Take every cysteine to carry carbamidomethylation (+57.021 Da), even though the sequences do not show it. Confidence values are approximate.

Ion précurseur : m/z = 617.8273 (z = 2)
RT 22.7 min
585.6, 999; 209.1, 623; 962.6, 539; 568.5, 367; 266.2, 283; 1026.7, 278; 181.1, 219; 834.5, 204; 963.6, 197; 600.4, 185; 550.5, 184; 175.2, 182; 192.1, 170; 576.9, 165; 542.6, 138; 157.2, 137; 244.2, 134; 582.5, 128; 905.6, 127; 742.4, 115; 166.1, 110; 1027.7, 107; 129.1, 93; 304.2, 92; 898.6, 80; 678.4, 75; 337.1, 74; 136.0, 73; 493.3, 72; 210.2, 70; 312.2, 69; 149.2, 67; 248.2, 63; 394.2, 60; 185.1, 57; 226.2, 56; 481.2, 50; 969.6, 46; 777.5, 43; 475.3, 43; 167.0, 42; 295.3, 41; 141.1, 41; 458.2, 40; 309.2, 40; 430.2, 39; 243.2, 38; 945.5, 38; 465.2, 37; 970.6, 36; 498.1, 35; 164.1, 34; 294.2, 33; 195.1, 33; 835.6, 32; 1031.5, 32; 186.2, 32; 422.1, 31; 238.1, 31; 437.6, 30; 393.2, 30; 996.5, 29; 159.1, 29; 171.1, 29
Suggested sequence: AHGAGVIAM(+15.99)VHR (prob. 99%)
Modified residues: oxidation on M9 | Elemental formula: C52H87N19O14S | Precursor mass error: -0.0 ppm | Bonds covered: 7 of 11 | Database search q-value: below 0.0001 | Protein match: Oxidoreductase, zinc-binding dehydrogenase family protein (MSMEG_0097, A0QNM5) | Species: Mycolicibacterium smegmatis | Neutral mass: 1233.640 Da | Residues the ladder does not order: G5-V6, I7-V10
What each peak is: 157.2 -> y1-H2O; 175.2 -> y1; 181.1 -> a2; 192.1 -> b2-NH3; 209.1 -> b2; 238.1 -> a3; 248.2 -> b3-H2O; 266.2 -> b3; 294.2 -> y2-H2O; 295.3 -> y2-NH3; 309.2 -> a4; 312.2 -> y2; 337.1 -> b4; 393.2 -> y3-H2O; 475.3 -> b6-H2O; 493.3 -> b6; 582.5 -> y11(2+); 742.4 -> y6; 898.6 -> y8; 969.6 -> y9; 970.6 -> y9 isotope; 1026.7 -> y10; 1027.7 -> y10 isotope

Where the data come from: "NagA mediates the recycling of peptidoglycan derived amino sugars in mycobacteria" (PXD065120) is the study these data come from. The analysed material came from Mycolicibacterium smegmatis. Conditions of this sample: material: whole cells; medium: Middlebrook 7H9; time: mid-exponential phase (OD600 0.8); genotype: wild type. The protein sample was treated with trypsin for digestion. The measurements were made on Orbitrap Fusion. The fragment scans are low resolution (about ±0.5 m/z).